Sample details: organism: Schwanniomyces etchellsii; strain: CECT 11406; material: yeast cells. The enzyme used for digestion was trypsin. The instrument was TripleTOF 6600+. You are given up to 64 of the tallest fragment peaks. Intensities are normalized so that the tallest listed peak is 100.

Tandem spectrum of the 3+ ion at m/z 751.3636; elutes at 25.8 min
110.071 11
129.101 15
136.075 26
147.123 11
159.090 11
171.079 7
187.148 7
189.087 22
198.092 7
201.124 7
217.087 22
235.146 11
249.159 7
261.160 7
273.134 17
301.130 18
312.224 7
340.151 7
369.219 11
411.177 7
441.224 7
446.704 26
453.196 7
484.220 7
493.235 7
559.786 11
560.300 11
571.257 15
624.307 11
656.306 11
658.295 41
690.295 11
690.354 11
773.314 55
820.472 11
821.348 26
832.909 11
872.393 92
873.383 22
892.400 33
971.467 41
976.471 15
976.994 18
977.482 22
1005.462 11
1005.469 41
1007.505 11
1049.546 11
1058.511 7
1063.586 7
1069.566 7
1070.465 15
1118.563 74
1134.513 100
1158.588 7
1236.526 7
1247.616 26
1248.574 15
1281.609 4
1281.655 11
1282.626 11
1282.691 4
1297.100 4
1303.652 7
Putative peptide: HYFTGTNALIYVVDSSDHGR
Probability correct: 99%
Modified residues: none; Molecular formula: C100H146N28O32; Monoisotopic mass: 2251.0658 Da; Explained intensity: 64%; Bond coverage: 11 of 19; Neutral mass: 2251.069 Da
Interpreted peaks:
110.071	immonium H
136.075	immonium Y
273.134	a2
301.130	b2
411.177	b7++
446.704	b8++
484.220	y4
559.786	b10++
571.257	y5
624.307	y11++
658.295	y6
773.314	y7
821.348	b7
832.909	b15-NH3++
872.393	y8
892.400	b8
971.467	y9
976.471	y18++
977.482	a9
1005.469	b9
1118.563	b10
1134.513	y10
1247.616	y11
1281.609	b11